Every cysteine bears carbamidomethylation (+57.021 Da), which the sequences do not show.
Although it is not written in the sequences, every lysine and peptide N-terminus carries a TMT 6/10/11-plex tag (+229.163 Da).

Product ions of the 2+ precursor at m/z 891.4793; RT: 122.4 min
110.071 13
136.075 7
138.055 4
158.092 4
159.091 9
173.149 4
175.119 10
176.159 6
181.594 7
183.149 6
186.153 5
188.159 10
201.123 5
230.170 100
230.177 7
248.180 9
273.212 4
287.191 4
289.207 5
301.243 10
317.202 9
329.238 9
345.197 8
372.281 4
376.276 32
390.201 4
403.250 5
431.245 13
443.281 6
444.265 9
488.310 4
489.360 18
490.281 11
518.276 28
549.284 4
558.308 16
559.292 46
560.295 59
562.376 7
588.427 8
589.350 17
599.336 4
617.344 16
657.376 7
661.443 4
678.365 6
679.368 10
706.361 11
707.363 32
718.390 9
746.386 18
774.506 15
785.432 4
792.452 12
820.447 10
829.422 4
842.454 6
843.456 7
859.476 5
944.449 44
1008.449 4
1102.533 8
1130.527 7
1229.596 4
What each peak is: 159.091 Imm-W; 230.170 cleaved tag; 289.207 a1; 317.202 b1; 376.276 y1; 403.250 a2; 431.245 b2; 489.360 y2; 490.281 a3; 518.276 b3; 588.427 y3; 589.350 a4; 599.336 b4-H2O; 617.344 b4; 718.390 a5; 746.386 b5; 774.506 y4; 829.422 b6-CH4SO; 859.476 parent-CH4SO(2+); 944.449 b7-CH4SO; 1008.449 b7; 1130.527 b8-CH4SO; 1229.596 b9-CH4SO
Rank 1: SNSVEM(ox)DWVLK
Confidence: 99%
Modified residues: oxidation on M6 | Chemical formula: C73[13C]8H130N16[15N]2O24S | Precursor error: +0.3 ppm | Source protein: Heterogeneous nuclear ribonucleoprotein H2 (HNRNPH2, A0A287A9H4) | Position in protein: 88-98 | Precursor neutral mass: 1780.944 Da | Residues the ladder does not order: M6-D7

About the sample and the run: The origin of the sample is Sus scrofa domesticus. The sample: material: lung tissue; tmt mix: control and hydrogen sulfide inhalation lung samples; fraction: fraction 4. The protease here was trypsin. Which instrument and fragmentation? Orbitrap Fusion Lumos and HCD.